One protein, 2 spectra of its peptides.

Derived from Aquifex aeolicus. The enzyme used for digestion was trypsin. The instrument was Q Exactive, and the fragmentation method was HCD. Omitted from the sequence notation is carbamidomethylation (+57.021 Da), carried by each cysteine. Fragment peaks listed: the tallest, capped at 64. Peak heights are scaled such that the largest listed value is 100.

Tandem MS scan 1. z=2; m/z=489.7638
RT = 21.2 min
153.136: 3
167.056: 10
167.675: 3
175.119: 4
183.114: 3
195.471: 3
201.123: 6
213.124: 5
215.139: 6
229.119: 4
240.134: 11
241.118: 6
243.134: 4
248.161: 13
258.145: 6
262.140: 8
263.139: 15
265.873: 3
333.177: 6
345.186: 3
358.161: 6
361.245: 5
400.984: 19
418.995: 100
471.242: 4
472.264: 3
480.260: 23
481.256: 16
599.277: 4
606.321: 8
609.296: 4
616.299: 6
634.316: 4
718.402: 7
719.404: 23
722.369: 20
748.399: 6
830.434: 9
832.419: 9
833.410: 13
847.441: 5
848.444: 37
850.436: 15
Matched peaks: 262.14 y2 +DK; 333.18 y3 +A; 609.30 y5 +EF; 722.37 y6 +L; 850.44 y7 +Q; 832.42 b7; 833.41 y7-NH3; 240.13 b2-NH3; 481.26 parent-NH3++
First choice: KQLEFADK [fairly high]

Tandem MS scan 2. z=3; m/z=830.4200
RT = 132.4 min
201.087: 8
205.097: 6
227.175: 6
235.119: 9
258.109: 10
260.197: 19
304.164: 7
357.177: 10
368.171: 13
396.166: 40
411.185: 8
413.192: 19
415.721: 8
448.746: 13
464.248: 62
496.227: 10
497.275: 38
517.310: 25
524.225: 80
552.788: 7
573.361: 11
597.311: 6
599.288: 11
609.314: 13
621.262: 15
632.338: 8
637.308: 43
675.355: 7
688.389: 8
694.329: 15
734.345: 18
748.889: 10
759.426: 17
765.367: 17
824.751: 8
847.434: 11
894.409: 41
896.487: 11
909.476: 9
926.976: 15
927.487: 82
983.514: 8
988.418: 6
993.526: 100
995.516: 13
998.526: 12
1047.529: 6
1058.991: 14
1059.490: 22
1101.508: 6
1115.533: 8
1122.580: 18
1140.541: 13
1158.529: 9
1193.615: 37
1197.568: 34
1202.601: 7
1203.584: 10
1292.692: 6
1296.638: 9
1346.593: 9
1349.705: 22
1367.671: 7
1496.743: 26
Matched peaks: 260.20 y2 +IK; 573.36 y5 +AEI; 688.39 y6 +D; 759.43 y7 +A; 896.49 y8 +H; 448.75 y8++; 993.53 y9 +P; 497.28 y9++; 1122.58 y10 +E; 1193.62 y11 +A; 597.31 y11++; 1292.69 y12 +V; 1349.71 y13 +G; 675.36 y13++; 748.89 y14++ +F; 926.98 y18++; 983.51 y19++ +I; 396.17 b3 +[Gln->pyro-Glu]-QFH; 524.23 b4 +Q; 637.31 b5 +I; 694.33 b6 +G; 765.37 b7 +A; 894.41 b8 +E; 1140.54 b10 +VF; 1197.57 b11 +G; 599.29 b11++; 1296.64 b12 +V; 1367.67 b13 +A; 1058.99 b20++; 1115.53 b21++ +I; 552.79 y10-H2O++; 368.17 a3; 496.23 a4; 609.31 a5; 824.75 parent-NH3+++; 201.09 internal-AE; 205.10 internal-FG; 227.18 internal-II; 235.12 internal-PH; 258.11 internal-GAE; 304.16 internal-VFG; 357.18 internal-GAEV; 413.19 internal-FHQ; 621.26 internal-PHADAE; 1059.49 b20++ isotope
First choice: [Gln->pyro-Glu]-QFHQIGAEVFGVAEPHADAEIIK [high]

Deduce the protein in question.
Histidine--tRNA ligase (hisS, O66522).

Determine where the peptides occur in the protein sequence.
QFHQIGAEVFGVAEPHADAEIIK (123-145), KQLEFADK (359-366).

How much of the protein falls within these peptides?
Of 403 residues, they cover 31 (8%).